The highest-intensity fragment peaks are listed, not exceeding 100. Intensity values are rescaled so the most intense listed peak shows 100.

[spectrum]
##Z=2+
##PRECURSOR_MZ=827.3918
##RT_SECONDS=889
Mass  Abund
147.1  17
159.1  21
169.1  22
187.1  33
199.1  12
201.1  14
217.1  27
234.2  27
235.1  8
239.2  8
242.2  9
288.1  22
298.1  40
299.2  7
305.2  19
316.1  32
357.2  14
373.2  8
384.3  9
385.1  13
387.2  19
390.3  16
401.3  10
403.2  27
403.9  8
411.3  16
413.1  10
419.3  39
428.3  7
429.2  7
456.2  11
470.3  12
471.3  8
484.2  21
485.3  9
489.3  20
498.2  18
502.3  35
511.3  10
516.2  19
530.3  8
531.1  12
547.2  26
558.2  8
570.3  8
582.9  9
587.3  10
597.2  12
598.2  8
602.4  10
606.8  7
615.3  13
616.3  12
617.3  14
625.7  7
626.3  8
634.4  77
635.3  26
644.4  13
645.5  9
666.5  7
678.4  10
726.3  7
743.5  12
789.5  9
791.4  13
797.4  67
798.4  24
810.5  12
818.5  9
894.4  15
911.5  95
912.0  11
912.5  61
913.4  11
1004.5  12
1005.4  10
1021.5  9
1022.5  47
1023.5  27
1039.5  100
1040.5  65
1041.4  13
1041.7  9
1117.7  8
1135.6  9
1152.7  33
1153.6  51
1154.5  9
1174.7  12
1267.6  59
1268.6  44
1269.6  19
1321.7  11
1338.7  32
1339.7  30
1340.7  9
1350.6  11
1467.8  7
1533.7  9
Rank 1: VSEADLQNYSQNASK (0.99)
Formula: C68H108N20O28
Calculated mass: 1652.7642 Da
Mass error: +2.9 ppm
Explained intensity: 61%
Cleavages seen: 13 of 14
Measured neutral mass: 1652.769 Da
Residues whose order the peaks leave open: V1-S2
Peak labels:
147.1 → y1
159.1 → a2
169.1 → b2-H2O
187.1 → b2
234.2 → y2
288.1 → a3 or y3-NH3
298.1 → b3-H2O
305.2 → y3
316.1 → b3
387.2 → b4
401.3 → y4-H2O
419.3 → y4
456.2 → y8++
484.2 → b5-H2O
485.3 → b5-H2O 13C
502.3 → b5
530.3 → y5-NH3
547.2 → y5
587.3 → a6
615.3 → b6
634.4 → y6
635.3 → y6 13C
726.3 → b7-NH3
743.5 → b7
797.4 → y7
798.4 → y7 13C
818.5 → precursor-H2O++
894.4 → y8-NH3
911.5 → y8
1021.5 → y9-H2O
1022.5 → y9-NH3
1023.5 → y9-NH3 13C
1039.5 → y9
1040.5 → y9 13C
1152.7 → y10
1267.6 → y11
1268.6 → y11 13C
1338.7 → y12
1339.7 → y12 13C
1467.8 → y13

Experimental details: organism=Nitrosopumilus maritimus SCM1. Conditions of this sample: strain: SCM1; material: whole cells; medium: trace metal clean medium with 1 mM ammonia. Enzyme: trypsin. The peptides were measured on Orbitrap Fusion. Fragment masses are of low resolution, good to about 0.5 m/z.